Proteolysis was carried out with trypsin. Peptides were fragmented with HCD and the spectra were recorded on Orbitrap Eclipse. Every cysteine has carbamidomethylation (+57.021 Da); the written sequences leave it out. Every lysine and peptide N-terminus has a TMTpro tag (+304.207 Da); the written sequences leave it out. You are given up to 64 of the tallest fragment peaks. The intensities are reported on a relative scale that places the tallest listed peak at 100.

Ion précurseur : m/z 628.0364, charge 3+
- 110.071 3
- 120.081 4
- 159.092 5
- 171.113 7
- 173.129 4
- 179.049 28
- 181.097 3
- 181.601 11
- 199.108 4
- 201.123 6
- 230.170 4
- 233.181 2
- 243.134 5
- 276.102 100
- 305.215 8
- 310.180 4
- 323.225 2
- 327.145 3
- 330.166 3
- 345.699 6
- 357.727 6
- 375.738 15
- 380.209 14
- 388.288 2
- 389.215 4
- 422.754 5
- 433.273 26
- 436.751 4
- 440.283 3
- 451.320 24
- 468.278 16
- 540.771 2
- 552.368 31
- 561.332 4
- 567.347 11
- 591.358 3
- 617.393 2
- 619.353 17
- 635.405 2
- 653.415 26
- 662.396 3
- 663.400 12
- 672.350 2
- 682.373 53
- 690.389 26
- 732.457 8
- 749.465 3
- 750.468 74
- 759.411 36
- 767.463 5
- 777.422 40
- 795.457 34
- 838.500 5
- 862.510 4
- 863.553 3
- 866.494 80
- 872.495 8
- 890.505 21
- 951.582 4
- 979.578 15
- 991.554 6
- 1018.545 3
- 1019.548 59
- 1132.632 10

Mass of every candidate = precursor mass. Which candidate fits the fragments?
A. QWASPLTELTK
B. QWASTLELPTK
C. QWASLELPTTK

C, which is QWASLELPTTK. Matched b and y ions per candidate: 6 for A, 7 for B and 13 for C.

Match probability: 99%
Fragment matches: 159.092 W immonium, 171.113 PT-CO internal, 173.129 SL-CO internal, 181.097 PT-H2O internal, 199.108 PT internal, 201.123 SL internal, 243.134 LE internal, 305.215 whole tag, 330.166 SLE internal, 375.738 y4 2+, 433.273 b1, 451.320 y1, 552.368 y2, 591.358 a2, 619.353 b2, 635.405 y3-H2O, 653.415 y3, 662.396 a3, 690.389 b3, 732.457 y4-H2O, 750.468 y4, 759.411 b4-H2O, 777.422 b4, 862.510 a5, 863.553 y5, 872.495 b5-H2O, 890.505 b5, 991.554 a6, 1019.548 b6, 1132.632 b7